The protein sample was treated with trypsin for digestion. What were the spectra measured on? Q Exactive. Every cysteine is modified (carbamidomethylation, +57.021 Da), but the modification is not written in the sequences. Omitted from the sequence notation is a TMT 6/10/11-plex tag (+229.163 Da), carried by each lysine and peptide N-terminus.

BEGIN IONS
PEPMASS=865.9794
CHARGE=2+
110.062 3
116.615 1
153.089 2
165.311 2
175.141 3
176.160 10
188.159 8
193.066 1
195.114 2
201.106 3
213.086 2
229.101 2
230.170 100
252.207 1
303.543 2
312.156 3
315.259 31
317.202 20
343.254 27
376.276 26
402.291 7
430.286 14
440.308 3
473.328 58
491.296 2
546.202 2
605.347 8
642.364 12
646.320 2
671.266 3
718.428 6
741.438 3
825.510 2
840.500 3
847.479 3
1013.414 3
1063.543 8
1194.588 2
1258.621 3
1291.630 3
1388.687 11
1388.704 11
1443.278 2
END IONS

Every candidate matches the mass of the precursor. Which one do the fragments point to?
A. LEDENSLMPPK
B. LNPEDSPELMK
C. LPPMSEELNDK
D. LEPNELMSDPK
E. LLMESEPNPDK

Option C: LPPMSEELNDK. b and y ions that find a matching peak: 5 for A, 3 for B, 12 for C, 5 for D and 4 for E.

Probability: 0.90
Peak labels: 230.170: tag ion; 315.259: a1; 343.254: b1; 376.276: y1; 440.308: b2; 491.296: y2; 605.347: y3; 646.320: y9 2+; 671.266: int(PPMSEE); 718.428: y4; 847.479: y5; 1063.543: y7; 1194.588: y8; 1291.630: y9; 1388.687: y10